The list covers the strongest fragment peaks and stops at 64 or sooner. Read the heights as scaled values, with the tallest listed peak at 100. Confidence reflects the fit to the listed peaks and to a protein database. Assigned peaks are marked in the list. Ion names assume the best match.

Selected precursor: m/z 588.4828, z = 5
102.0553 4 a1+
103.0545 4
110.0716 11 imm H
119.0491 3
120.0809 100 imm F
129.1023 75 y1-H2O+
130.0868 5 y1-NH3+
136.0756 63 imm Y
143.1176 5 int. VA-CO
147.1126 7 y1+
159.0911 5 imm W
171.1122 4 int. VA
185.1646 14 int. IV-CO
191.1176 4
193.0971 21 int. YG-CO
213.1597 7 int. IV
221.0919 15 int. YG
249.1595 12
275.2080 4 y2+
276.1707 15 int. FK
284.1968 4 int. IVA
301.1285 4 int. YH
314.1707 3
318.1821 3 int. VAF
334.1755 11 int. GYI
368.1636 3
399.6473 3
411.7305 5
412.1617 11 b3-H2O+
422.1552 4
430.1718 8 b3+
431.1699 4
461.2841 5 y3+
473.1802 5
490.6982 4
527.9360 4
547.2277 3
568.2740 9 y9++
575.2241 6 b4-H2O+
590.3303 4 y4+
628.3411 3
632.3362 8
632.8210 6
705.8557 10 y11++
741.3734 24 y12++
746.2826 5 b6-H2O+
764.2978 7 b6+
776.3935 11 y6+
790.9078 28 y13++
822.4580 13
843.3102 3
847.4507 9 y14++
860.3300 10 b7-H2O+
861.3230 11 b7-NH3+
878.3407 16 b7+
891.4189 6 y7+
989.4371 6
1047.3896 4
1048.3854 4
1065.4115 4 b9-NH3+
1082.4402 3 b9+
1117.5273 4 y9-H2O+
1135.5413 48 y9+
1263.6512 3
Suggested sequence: EYHYGNNFGYIVAFKPFDGEEWKK
Certainty: 99%
Theoretical neutral mass: 2937.3762 Da; Intensity explained: 84%; Backbone bonds with an ion: 15 of 23; Protein's organism: Mus musculus; Precursor neutral mass: 2937.378 Da; Order not fixed by the main ion series: E1-H3, Y4-N6, F8-G9, F14-K15, P16-F17, G19-E20

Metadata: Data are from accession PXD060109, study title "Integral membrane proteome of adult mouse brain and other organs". The sample originates from Mus musculus. The sample: genotype: wild type; material: forebrain; extract: integral membrane fraction (carbonate-extracted); time: adult. The digestion used trypsin.